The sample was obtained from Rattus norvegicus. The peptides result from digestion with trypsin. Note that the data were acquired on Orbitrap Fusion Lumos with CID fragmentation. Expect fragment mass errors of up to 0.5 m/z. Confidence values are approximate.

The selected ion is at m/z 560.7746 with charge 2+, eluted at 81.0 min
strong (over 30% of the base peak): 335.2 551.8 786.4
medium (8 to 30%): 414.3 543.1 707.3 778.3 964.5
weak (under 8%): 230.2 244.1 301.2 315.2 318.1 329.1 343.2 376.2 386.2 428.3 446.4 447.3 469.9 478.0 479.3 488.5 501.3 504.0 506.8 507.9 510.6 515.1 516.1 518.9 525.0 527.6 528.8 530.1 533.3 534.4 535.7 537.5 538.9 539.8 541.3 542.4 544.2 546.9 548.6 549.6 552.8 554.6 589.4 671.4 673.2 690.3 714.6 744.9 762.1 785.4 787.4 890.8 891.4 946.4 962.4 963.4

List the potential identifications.
[TMT6plex]-IAPC[Carbamidomethyl]DC[Carbamidomethyl]R
Estimated probability: 95%

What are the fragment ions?
335.2 y2 | 707.3 y5 | 778.3 y6 | 343.2 b1 | 414.3 b2 | 671.4 b4 | 786.4 b5 | 946.4 b6 | 318.1 y2-NH3 | 315.2 a1 | 386.2 a2 | 551.8 prec-H2O 2+ | 787.4 b5 isotope

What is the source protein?
Xaa-Pro aminopeptidase 1 (Xpnpep1, O54975), residues 43 to 49.

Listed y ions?
y2, y5 and y6.